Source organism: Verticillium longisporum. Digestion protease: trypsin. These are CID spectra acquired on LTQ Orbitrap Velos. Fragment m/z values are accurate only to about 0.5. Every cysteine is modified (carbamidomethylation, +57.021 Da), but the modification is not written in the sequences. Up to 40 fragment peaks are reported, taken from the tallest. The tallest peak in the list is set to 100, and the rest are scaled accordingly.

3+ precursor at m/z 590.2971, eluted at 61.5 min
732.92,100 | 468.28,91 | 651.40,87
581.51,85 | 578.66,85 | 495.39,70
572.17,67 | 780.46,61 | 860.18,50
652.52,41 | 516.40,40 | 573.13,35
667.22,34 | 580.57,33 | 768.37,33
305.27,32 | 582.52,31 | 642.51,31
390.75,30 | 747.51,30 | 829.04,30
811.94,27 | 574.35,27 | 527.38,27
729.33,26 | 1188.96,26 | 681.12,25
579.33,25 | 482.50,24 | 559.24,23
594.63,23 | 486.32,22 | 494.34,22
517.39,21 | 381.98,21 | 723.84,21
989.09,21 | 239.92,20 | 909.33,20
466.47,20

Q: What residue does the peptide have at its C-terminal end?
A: Residue: lysine (K).

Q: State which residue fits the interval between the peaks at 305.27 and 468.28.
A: The residue matching the gap of 163.01 is tyrosine (Y), residue mass 163.06.

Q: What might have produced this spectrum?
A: QQFLDDLEQALYASK
Certainty: very high
Alternative assignments: nothing close

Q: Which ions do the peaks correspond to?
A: 305.27: y3, 468.28: y4, 581.51: y5, 780.46: y7, 390.75: y7++, 909.33: y8, 747.51: b6, 495.39: b8++, 559.24: b9++, 651.40: b11++, 732.92: b12++, 768.37: b13++, 381.98: y7-H2O++, 729.33: b6-H2O, 486.32: b8-H2O++, 642.51: b11-H2O++, 723.84: b12-H2O++, 811.94: b14++ or y14-H2O++, 582.52: y5 iso1

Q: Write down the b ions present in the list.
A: b6, b8, b9, b11, b12 and b13.

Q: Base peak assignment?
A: The peak at m/z 732.92 is assigned to b12++, which represents the first 12 residues (QQFLDDLEQALY), charge 2+.

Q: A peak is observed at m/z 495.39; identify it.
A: m/z 495.39, ion b8++, the first 8 residues (QQFLDDLE), charge 2+.